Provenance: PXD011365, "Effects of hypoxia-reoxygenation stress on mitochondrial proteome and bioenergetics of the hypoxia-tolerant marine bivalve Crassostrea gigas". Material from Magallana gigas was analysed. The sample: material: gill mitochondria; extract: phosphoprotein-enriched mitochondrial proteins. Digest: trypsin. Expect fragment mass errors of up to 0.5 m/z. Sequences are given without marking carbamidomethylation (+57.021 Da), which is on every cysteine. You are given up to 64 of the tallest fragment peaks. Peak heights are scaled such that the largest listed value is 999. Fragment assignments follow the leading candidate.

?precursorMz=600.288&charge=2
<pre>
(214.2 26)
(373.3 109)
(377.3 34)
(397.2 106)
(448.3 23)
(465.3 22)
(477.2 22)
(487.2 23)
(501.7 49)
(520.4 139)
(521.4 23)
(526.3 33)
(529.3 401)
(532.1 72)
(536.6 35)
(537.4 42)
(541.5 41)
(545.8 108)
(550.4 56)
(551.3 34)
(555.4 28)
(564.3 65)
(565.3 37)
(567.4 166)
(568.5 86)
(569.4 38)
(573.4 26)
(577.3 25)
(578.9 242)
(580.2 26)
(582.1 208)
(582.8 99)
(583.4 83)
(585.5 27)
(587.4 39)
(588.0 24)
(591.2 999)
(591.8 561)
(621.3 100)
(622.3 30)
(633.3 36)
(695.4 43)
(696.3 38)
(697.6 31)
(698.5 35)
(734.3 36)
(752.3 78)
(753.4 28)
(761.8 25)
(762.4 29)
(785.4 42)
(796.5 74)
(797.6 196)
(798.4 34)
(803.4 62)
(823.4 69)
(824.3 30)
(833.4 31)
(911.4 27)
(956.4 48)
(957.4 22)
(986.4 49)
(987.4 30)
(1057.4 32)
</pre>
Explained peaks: 564.3 y6; 621.3 y7 +G; 752.3 y8 +M; 823.4 y9 +A; 986.4 y10 +Y; 214.2 b2 +VN; 448.3 b4 +YA; 911.4 b9; 734.3 y8-H2O; 591.2 prec-H2O++; 622.3 y7 iso1; 753.4 y8 iso1; 987.4 y10 iso1
Top hit: VNYAMGTSSAAK
Reliability: 0.95
Formula: C50H82N14O18S; Calculated monoisotopic mass: 1198.5652 Da; Explained intensity: 29%; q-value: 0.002; Stretches of unproven order: V1-N2, T7-S9, A10-K12